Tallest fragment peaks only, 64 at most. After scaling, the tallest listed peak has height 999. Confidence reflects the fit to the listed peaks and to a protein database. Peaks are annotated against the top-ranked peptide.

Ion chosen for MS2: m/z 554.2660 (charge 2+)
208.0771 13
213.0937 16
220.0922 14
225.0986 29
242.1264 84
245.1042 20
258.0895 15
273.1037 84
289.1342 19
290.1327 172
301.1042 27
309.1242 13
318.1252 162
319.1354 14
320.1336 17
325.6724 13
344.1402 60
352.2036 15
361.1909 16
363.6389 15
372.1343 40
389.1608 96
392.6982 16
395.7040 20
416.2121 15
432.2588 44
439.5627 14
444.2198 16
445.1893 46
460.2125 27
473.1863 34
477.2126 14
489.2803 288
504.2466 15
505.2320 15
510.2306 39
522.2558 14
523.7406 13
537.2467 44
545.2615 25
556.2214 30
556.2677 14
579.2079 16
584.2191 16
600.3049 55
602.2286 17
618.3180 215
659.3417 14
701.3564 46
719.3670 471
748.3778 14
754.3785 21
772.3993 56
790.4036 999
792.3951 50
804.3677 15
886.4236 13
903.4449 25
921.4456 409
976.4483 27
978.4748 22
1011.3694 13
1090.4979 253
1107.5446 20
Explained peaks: {"290.1327": "a2", "318.1252": "b2", "389.1608": "b3", "395.7040": "y8 2+", "432.2588": "y4", "489.2803": "y5", "545.2615": "precursor-H2O 2+", "600.3049": "y6-H2O", "618.3180": "y6", "701.3564": "y7-H2O", "719.3670": "y7", "772.3993": "y8-H2O", "790.4036": "y8", "903.4449": "y9-H2O", "921.4456": "y9"}
Call: WMATEGGVTR
Confidence in the match: 99%
Other contenders: none found
PTMs: none | Elemental formula: C47H74N14O15S | Monoisotopic mass: 1106.5179 Da | Mass error: -0.4 ppm | Bonds covered: 6 of 9 | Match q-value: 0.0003 | Taxon: Caulobacter vibrioides | Neutral mass: 1106.517 Da

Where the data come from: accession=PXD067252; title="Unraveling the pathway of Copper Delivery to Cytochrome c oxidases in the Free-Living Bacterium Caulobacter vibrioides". The biological material was derived from Caulobacter vibrioides NA1000. Experimental condition: strain: NA1000; material: whole cells. Protein digestion was performed with trypsin. Instrument | timsTOF Pro.